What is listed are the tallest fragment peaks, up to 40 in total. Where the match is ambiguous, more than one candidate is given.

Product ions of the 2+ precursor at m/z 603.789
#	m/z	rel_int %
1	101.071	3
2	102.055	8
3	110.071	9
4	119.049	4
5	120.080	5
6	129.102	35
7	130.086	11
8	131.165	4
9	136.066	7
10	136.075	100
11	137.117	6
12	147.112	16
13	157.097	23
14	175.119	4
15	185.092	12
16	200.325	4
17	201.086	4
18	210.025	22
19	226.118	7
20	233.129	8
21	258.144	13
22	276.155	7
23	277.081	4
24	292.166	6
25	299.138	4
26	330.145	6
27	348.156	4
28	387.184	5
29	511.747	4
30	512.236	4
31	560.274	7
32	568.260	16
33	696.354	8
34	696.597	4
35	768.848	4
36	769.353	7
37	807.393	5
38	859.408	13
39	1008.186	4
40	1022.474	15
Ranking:
1. SPYYKYEEK (very strong, 99%)
Calculated mass: 1205.5605 Da; Explained intensity: 72%; Bond coverage: 7 of 8; Protein: Sigma intracellular receptor 2 (TMEM97, Q5BJF2); Protein's organism: Homo sapiens
Ion assignments:
102.055: E immonium
129.102: y1-H2O
130.086: y1-NH3
136.075: Y immonium
147.112: y1
157.097: a2
185.092: b2
258.144: y2-H2O
276.155: y2
292.166: internal-YK
330.145: b3-H2O
348.156: b3
387.184: y3-H2O
511.747: y7(2+)
560.274: y8(2+)
568.260: y4
696.354: y5
859.408: y6
1022.474: y7

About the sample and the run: Material from Homo sapiens was analysed. The sample: material: breast tumour tissue (FFPE) spiked with super-SILAC mix. Digestion of the proteins employed trypsin. The fragmentation method was HCD.